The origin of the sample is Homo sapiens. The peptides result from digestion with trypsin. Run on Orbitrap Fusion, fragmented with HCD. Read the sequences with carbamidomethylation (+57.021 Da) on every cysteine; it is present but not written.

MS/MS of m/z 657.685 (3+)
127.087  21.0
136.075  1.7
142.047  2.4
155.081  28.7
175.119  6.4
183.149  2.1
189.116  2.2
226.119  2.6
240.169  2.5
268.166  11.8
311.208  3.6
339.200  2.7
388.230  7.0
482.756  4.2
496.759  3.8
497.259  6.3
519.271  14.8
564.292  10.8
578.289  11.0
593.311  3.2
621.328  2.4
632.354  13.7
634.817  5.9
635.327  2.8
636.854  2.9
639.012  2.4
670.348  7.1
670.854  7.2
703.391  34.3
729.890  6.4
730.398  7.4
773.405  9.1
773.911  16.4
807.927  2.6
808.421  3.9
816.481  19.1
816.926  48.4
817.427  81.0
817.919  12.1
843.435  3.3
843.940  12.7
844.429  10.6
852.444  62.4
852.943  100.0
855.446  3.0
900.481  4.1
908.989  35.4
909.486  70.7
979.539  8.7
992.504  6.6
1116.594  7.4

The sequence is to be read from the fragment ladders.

A neutral mass of 1970.033 Da follows from the precursor at m/z 657.685 with charge 3+.

The y ladder begins at 19.018 (water plus a proton) and is read from the C-terminus:
y1 175.119: +156.101 = R
y ion 388.230: +213.111 = a gap (could be G + R, or N + V, in either order)
y ion 519.271: +131.041 = M
y ion 632.354: +113.083 = L/I
y ion 703.391: +71.037 = A
y ion 816.481: +113.090 = L/I
y ion 979.539: +163.058 = Y
y ion 1116.594: +137.055 = H
MH+ - last y ion: 854.45 = an open gap

The b-ion series, read from the N-terminus, with a start of 1.007 (one proton):
b2 155.081: +154.074 = a gap (could be G + P, in either order)
b3 268.166: +113.085 = L/I
b4 339.200: +71.034 = A
b ion 855.446: +516.246 = an open gap
b ion 992.504: +137.058 = H

From these steps alone: {154.074}LA{516.246}HYLALM{213.111}R. L stands for leucine or isoleucine, which have the same mass.

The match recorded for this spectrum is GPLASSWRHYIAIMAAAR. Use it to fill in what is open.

GP accounts for the 154.074 gap (calc. 154.074).
SSWR accounts for the 516.246 gap (calc. 516.244).
AAA accounts for the 213.111 gap (calc. 213.111).
Whole peptide: calculated 1970.031 Da, measured 1970.033.

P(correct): 0.99
Fragment ions: 127.087 is a2, 136.075 is immonium Y, 155.081 is b2, 175.119 is y1, 240.169 is a3, 268.166 is b3, 311.208 is a4, 339.200 is b4, 388.230 is y4, 496.759 is b9²⁺, 519.271 is y5, 578.289 is b10²⁺, 632.354 is y6, 636.854 is y11²⁺, 670.348 is b12²⁺, 670.854 is b12²⁺ isotope, 703.391 is y7, 729.890 is y12²⁺, 730.398 is y12²⁺ isotope, 773.405 is y13²⁺, 773.911 is y13²⁺ isotope, 807.927 is y14-H2O²⁺, 816.481 is y8, 816.926 is y14²⁺, 817.427 is y14²⁺ isotope, 843.435 is y15-H2O²⁺, 852.444 is y15²⁺, 852.943 is y15²⁺ isotope, 855.446 is b8, 900.481 is y16-NH3²⁺, 908.989 is y16²⁺, 909.486 is y16²⁺ isotope, 979.539 is y9, 992.504 is b9, 1116.594 is y10